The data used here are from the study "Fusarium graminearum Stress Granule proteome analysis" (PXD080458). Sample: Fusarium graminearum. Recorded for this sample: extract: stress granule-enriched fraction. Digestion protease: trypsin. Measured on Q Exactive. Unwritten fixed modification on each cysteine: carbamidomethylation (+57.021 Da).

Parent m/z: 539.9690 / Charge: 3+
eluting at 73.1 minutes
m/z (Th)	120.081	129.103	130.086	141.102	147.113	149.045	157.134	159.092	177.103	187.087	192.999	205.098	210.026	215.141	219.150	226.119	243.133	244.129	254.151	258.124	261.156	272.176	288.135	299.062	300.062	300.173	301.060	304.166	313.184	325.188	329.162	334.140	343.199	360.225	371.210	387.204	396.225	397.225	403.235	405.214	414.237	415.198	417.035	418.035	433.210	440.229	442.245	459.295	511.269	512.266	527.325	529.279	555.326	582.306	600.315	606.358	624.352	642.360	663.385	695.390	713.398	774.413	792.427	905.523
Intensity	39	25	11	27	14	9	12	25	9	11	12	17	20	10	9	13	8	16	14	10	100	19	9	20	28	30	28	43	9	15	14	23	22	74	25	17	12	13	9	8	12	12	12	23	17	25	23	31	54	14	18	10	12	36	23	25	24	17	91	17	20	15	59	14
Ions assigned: 120.08 is F immonium, 129.10 is y(1)-H2O, 130.09 is y(1)-NH3, 147.11 is y(1), 159.09 is W immonium, 177.10 is internal-GF-CO, 205.10 is internal-GF, 215.14 is internal-LE-CO, 243.13 is internal-LE, 244.13 is y(2)-NH3, 258.12 is internal-WA, 261.16 is y(2), 272.18 is a(2), 300.17 is b(2), 304.17 is internal-GFV, 329.16 is internal-WAA, 334.14 is internal-EGF, 343.20 is y(3)-NH3, 360.23 is y(3), 371.21 is b(3), 403.24 is internal-GFVV, 433.21 is internal-EGFV, 442.25 is b(4), 459.30 is y(4), 555.33 is b(5), 606.36 is y(5), 624.35 is y(12)^2, 642.36 is b(6), 663.39 is y(6), 695.39 is b(7)-H2O, 713.40 is b(7), 774.41 is y(7)-H2O, 792.43 is y(7), 905.52 is y(8)
Rank 1: LWAALSALEGFVVNK
Reliability: very strong, 99%
Molecular formula: C77H120N18O20 | Monoisotopic mass: 1616.8926 Da | Intensity explained: 63% | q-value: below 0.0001 | Organism: Gibberella zeae